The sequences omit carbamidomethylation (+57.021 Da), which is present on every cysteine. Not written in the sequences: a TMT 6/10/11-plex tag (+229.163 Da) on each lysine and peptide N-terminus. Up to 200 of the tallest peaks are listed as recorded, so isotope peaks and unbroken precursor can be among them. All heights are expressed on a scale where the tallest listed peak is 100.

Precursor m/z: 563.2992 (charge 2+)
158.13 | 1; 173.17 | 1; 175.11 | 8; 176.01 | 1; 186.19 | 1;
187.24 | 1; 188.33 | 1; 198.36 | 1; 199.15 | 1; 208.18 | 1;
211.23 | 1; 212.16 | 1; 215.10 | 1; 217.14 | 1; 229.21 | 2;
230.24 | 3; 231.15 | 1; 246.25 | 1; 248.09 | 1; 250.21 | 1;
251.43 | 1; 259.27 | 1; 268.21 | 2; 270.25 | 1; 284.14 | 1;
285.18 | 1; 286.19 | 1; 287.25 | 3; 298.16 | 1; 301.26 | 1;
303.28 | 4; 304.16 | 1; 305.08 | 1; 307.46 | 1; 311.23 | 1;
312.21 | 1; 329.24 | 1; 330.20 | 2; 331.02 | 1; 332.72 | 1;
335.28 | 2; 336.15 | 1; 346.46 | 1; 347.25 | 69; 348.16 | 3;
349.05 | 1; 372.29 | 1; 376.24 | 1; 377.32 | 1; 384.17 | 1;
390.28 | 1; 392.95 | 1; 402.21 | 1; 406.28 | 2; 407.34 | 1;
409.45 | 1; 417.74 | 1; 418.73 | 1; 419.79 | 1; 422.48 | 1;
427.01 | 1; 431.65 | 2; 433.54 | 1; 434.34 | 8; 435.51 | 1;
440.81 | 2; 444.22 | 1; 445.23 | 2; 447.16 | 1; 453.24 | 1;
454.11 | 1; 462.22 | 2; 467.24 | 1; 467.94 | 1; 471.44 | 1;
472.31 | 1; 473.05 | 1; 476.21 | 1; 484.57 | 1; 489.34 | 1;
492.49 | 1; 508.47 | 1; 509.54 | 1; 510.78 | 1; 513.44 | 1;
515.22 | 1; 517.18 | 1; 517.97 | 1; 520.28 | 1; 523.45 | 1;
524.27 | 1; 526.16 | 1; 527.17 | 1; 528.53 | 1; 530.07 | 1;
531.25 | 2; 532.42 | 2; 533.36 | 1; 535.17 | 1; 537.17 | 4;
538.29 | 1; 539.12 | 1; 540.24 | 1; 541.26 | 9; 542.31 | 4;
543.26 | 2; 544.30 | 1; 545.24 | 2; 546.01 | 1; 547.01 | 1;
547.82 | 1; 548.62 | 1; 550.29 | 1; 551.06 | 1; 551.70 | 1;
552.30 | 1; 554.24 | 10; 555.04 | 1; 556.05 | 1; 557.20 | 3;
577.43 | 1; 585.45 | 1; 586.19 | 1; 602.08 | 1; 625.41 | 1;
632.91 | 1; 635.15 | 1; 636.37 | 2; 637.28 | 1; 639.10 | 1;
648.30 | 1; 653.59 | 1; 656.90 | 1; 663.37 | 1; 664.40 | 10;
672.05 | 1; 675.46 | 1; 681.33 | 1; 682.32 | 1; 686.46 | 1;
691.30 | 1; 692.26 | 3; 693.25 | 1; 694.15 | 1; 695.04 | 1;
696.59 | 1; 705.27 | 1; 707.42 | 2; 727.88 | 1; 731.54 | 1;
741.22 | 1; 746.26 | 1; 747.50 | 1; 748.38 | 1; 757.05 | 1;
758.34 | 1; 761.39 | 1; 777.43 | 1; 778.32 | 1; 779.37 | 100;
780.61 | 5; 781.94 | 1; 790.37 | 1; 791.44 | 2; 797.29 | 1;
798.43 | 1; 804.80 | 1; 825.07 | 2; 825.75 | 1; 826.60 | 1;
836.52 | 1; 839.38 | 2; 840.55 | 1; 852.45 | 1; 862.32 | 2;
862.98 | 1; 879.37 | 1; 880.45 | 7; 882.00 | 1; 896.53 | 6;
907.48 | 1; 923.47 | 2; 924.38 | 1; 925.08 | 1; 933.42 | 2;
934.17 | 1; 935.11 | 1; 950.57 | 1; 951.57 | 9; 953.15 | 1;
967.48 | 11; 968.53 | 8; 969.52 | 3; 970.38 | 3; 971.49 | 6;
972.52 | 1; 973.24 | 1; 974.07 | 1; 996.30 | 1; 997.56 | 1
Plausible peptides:
  GFMVDTAR: 99%
PTMs: only the fixed ones
Chemical formula: C46[13C]4H81N12[15N]O14S
Calculated mass: 1124.5851 Da
Bonds covered: 6 of 7
Protein: beta-N-acetylhexosaminidase (PAPYR_883, A0ABQ8UT37)
Residues: 481-488
Organism: Paratrimastix pyriformis
Observed mass: 1124.584 Da
Residues the ladder does not order: M3-V4
Ions assigned: 175.11 = y1 | 347.25 = y3 | 692.26 = y6 | 839.38 = y7 | 287.25 = b1 | 434.34 = b2 | 664.40 = b4 | 779.37 = b5 | 880.45 = b6 | 951.57 = b7 | 330.20 = y3-NH3 | 933.42 = b7-H2O | 406.28 = a2 | 554.24 = precursor-H2O^2+ | 435.51 = b2 isotope | 693.25 = y6 isotope | 840.55 = y7 isotope

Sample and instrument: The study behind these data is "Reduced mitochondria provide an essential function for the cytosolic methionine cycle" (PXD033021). Taxonomy: Paratrimastix pyriformis. Sample conditions: material: cells; tmt channels: differential centrifugation subcellular fractions (LOPIT). Proteins were digested with trypsin. Note that the data were acquired on Orbitrap Fusion with CID fragmentation. Expect fragment mass errors of up to 0.5 m/z.